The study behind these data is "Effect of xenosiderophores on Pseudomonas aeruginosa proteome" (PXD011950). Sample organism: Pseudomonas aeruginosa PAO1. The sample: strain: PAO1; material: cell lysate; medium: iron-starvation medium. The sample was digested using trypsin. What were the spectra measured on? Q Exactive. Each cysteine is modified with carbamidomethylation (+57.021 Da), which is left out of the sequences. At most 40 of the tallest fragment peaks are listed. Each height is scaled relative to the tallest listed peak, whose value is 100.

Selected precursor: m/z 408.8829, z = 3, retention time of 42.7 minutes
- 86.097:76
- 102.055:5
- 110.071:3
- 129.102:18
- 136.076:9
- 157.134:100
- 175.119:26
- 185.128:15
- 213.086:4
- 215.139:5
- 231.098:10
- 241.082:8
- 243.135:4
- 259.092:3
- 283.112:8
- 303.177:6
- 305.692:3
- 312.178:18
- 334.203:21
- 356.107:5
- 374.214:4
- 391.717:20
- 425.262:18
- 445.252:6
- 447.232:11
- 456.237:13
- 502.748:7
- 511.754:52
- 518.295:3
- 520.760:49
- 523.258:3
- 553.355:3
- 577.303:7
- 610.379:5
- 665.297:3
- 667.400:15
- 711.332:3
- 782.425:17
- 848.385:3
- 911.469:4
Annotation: 175.119 -> y1, 312.178 -> y2, 425.262 -> y3, 553.355 -> y4, 610.379 -> y5, 305.692 -> y5^2, 667.400 -> y6, 334.203 -> y6^2, 782.425 -> y7, 391.717 -> y7^2, 911.469 -> y8, 456.237 -> y8^2, 520.760 -> y9^2, 577.303 -> y10^2, 185.128 -> b2, 447.232 -> y8-18^2, 511.754 -> y9-18^2, 157.134 -> a2, 215.139 -> int IE-28, 231.098 -> int EE-28, 241.082 -> int EE-18, 243.135 -> int IE, 259.092 -> int EE, 86.097 -> imm. L/I, 102.055 -> imm. E, 110.071 -> imm. H
Putative peptide: AIEEDGGKIHR
Probability: 0.99
PTMs: none; Monoisotopic mass: 1223.6258 Da; Explained intensity: 86%; Cleavages seen: 10 of 10; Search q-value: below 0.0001; Taxon: Pseudomonas aeruginosa; Precursor neutral mass: 1223.627 Da